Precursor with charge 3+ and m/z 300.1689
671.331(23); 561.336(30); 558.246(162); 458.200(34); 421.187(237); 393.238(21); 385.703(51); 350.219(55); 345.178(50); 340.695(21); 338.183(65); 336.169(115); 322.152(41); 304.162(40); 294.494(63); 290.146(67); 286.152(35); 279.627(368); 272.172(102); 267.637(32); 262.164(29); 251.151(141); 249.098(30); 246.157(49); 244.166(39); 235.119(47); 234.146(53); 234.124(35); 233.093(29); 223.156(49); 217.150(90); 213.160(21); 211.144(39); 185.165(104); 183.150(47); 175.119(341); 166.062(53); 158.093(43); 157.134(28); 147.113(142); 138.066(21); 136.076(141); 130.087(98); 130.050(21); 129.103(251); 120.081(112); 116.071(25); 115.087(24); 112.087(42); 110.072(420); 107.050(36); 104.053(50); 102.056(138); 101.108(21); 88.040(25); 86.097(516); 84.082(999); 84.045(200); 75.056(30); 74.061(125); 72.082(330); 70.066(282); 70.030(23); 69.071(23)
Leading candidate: KVLHMDR (near certain)
Mods: none | Monoisotopic mass: 897.4855 Da | Precursor mass error: -0.7 ppm | Protein: Rab GDP dissociation inhibitor alpha (Gdi1, P50396) | Location: 29-35 | Residues the ladder does not order: none
Ion assignments:
671.331(23) (y5); 561.336(30) (?); 558.246(162) (y4); 458.200(34) (?); 421.187(237) (y3); 393.238(21) (?); 385.703(51) (y6^2+); 350.219(55) (internal VLH); 345.178(50) (?); 340.695(21) (?); 338.183(65) (?); 336.169(115) (y5^2+); 322.152(41) (?); 304.162(40) (?); 294.494(63) (p-17^3+); 290.146(67) (y2); 286.152(35) (?); 279.627(368) (y4^2+); 272.172(102) (?); 267.637(32) (?); 262.164(29) (?); 251.151(141) (internal LH); 249.098(30) (?); 246.157(49) (?); 244.166(39) (?); 235.119(47) (?); 234.146(53) (?); 234.124(35) (?); 233.093(29) (?); 223.156(49) (internal LH-28); 217.150(90) (?); 213.160(21) (internal VL); 211.144(39) (b2-17); 185.165(104) (internal VL-28); 183.150(47) (?); 175.119(341) (y1); 166.062(53) (?); 158.093(43) (y1-17); 157.134(28) (?); 147.113(142) (?); 138.066(21) (?); 136.076(141) (?); 130.087(98) (?); 130.050(21) (?); 129.103(251) (?); 120.081(112) (?); 116.071(25) (?); 115.087(24) (?); 112.087(42) (Imm-R-17); 110.072(420) (Imm-H); 107.050(36) (?); 104.053(50) (Imm-M); 102.056(138) (?); 101.108(21) (a1); 88.040(25) (Imm-D); 86.097(516) (Imm-L/I); 84.082(999) (Imm-K-17); 84.045(200) (?); 75.056(30) (?); 74.061(125) (?); 72.082(330) (Imm-V); 70.066(282) (?); 70.030(23) (?); 69.071(23) (?)

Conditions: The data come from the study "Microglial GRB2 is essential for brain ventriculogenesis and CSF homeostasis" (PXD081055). The origin of the sample is Mus musculus. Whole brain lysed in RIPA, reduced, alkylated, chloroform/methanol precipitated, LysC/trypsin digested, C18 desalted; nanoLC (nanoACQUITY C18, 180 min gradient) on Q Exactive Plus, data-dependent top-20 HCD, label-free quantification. Sample details: material: whole brain; genotype: wild type (Grb2 fl/fl control). Enzyme used for proteolysis: trypsin. Acquisition: HCD on Q Exactive Plus.